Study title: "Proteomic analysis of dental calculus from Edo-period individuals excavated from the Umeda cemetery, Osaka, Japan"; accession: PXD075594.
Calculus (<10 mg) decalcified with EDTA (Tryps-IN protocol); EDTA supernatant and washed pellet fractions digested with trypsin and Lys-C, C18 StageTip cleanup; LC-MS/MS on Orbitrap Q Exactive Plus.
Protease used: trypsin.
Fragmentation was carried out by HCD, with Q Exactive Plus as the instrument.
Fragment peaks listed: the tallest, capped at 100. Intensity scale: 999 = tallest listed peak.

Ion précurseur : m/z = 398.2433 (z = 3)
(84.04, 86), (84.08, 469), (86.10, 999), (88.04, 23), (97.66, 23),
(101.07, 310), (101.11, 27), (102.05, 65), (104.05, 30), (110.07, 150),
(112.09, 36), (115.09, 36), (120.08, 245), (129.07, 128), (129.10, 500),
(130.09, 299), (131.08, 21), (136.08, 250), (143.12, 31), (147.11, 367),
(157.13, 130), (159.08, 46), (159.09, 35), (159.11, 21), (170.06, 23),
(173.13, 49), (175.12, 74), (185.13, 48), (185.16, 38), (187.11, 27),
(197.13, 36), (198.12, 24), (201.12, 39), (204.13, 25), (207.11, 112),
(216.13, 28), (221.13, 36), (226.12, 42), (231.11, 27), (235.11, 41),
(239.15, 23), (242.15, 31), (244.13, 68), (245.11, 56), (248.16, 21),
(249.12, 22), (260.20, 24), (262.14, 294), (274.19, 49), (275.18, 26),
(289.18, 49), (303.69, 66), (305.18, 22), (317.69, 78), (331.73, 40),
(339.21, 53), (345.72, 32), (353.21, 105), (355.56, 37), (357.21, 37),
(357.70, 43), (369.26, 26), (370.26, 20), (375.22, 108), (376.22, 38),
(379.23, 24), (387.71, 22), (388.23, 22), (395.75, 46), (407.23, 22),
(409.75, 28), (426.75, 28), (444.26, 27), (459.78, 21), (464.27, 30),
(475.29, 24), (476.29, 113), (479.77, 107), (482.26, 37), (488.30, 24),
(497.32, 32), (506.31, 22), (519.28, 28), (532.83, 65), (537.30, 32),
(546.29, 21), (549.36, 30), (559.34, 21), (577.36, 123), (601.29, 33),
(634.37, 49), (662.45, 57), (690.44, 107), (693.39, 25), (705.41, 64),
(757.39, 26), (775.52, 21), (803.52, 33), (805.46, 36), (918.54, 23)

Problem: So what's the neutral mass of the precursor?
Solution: 1191.708 Da, the result of (m/z minus 1.00728) times 3.

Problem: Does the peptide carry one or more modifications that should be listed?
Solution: No reportable modification.

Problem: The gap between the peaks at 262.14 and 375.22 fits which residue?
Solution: The step is 113.08; leucine or isoleucine (L/I) has residue mass 113.08 and matches it.

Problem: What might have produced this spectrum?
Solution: GAIVRHAILDK, firm

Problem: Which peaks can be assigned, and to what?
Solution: imm(K-NH3) = 84.08, imm(L/I) = 86.10, imm(D) = 88.04, a2 = 101.07, imm(K) = 101.11, imm(H) = 110.07, imm(R-NH3) = 112.09, b2 = 129.07, y1-H2O = 129.10, y1-NH3 = 130.09, y1 = 147.11, int. AI-CO = 157.13, int. AI = 185.13, b3 = 242.15, y2-H2O = 244.13, y2-NH3 = 245.11, y2 = 262.14, b6^2 = 317.69, b7^2 = 353.21, y9^3 = 355.56, y3-H2O = 357.21, int. IVR = 369.26, y3 = 375.22, y10^3 = 379.23, b8^2 = 409.75, y7^2 = 426.75, int. VRHA = 464.27, y8^2 = 476.29, y4 = 488.30, b5 = 497.32, int. IVRH = 506.31, y9^2 = 532.83, y5 = 559.34, b6 = 634.37, b7 = 705.41